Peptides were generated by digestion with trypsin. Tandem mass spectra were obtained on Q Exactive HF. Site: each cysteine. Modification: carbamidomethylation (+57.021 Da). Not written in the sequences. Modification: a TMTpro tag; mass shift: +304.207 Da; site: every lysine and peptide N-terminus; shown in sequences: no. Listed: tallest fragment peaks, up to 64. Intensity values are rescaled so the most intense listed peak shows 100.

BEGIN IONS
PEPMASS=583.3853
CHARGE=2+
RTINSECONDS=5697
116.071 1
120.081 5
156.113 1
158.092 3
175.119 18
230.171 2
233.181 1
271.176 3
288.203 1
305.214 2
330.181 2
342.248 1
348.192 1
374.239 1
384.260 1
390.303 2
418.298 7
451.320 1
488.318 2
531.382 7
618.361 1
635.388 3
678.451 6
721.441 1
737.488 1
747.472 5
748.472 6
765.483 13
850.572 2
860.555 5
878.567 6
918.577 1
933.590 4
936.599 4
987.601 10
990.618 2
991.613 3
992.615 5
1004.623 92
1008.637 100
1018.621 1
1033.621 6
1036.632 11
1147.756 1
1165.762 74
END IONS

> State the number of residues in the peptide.
Number of residues: 7.

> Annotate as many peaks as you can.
{"precursor": 1165.762, "y1": 175.119, "b4": 765.483, "b1": 418.298, "b2": 531.382, "b5": 878.567, "b3": 678.451, "y6": 748.472, "b5-H2O": 860.555, "b4-H2O": 747.472, "imm(F)": 120.081, "y2-NH3": 271.176, "y5": 635.388, "y1-NH3": 158.092, "a1": 390.303, "intact tag": 305.214, "a5": 850.572, "y4": 488.318, "int. IFS-H2O": 330.181, "int. IFS": 348.192, "y5-NH3": 618.361, "y2": 288.203, "a4": 737.488, "y3-NH3": 384.260}

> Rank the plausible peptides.
LIFSLLR
Match confidence: 90%
Runners-up: ILFSLLR, probability 5%
The sequence fits with Ile and with Leu.